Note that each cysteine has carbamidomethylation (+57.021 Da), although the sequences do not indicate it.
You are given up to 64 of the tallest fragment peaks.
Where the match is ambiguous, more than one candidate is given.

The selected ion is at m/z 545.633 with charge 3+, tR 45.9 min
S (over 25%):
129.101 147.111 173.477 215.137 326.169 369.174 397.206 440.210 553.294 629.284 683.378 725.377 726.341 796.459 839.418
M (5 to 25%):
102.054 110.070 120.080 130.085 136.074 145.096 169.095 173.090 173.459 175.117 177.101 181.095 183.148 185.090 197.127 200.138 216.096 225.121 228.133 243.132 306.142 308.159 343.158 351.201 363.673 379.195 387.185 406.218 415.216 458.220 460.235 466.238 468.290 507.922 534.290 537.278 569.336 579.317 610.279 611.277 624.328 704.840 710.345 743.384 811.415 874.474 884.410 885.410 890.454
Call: ELRDDPIINTHLAK (99%)
Mods: none | Monoisotopic mass: 1633.8788 Da | Species: Labeo rohita | Neutral mass: 1633.877 Da | Residues the ladder does not order: E1-L2, R3-D5, H11-A13
Interpreted peaks: 102.054 = a1 | 110.070 = immonium H | 129.101 = y1-H2O | 130.085 = y1-NH3 | 147.111 = y1 | 200.138 = y2-H2O | 215.137 = a2 | 225.121 = b2-H2O | 243.132 = b2 | 306.142 = b5-H2O^2+ | 326.169 = internal-DPI | 363.673 = b6^2+ | 466.238 = internal-INTH | 468.290 = y4 | 569.336 = y5 | 611.277 = b5-H2O | 629.284 = b5 | 683.378 = y6 | 726.341 = b6 | 796.459 = y7 | 839.418 = b7

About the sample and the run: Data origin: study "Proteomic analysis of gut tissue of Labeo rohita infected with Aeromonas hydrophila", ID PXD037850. Organism(s): Labeo rohita. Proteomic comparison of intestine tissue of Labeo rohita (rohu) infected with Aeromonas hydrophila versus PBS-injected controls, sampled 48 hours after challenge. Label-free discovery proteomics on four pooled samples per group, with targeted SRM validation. The sample: material: intestine tissue; treatment: vehicle (PBS injection); time: 48 hours post infection. Peptides were generated by digestion with trypsin. Setup: Orbitrap Fusion, HCD.